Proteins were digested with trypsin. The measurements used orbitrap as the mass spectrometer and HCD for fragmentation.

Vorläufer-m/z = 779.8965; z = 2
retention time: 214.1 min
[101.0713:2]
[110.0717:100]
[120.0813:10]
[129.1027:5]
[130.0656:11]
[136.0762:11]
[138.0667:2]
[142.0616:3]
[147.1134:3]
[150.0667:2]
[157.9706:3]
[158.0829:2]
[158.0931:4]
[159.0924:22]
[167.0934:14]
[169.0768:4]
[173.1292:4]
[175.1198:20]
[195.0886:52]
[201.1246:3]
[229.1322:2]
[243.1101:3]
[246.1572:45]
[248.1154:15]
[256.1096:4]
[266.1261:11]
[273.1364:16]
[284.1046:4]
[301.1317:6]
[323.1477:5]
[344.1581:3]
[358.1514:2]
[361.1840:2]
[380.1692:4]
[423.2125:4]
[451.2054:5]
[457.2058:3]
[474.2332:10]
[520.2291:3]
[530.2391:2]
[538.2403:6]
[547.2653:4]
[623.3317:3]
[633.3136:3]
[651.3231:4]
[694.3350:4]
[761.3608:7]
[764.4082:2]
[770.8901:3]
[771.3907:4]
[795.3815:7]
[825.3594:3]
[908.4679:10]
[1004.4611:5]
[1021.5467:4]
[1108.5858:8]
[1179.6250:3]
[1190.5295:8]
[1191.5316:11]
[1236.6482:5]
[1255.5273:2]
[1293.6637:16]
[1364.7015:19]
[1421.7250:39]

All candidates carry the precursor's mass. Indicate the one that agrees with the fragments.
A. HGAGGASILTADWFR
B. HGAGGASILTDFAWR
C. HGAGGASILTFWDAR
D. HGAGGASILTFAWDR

The answer is C.

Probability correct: 0.99
Ions assigned:
- y1, 175.1198
- y2, 246.1572
- y3, 361.1840
- y4, 547.2653
- y5, 694.3350
- y6, 795.3815
- y7, 908.4679
- y8, 1021.5467
- y9, 1108.5858
- y10, 1179.6250
- y11, 1236.6482
- y12, 1293.6637
- y13, 1364.7015
- y14, 1421.7250
- b2, 195.0886
- b3, 266.1261
- b4, 323.1477
- b5, 380.1692
- b6, 451.2054
- b7, 538.2403
- b8, 651.3231
- b9, 764.4082
- y1-NH3, 158.0931
- y2-NH3, 229.1322
- y3-NH3, 344.1581
- y4-NH3, 530.2391
- b3-H2O, 248.1154
- b7-H2O, 520.2291
- b8-H2O, 633.3136
- a2, 167.0934
- a6, 423.2125
- a8, 623.3317
- precursor-H2O²⁺, 770.8901
- int SI-CO, 173.1292
- int SI, 201.1246
- int GAGG, 243.1101
- imm. H, 110.0717
- imm. F, 120.0813
- imm. W, 159.0924
- precursor-H2O²⁺ isotope, 771.3907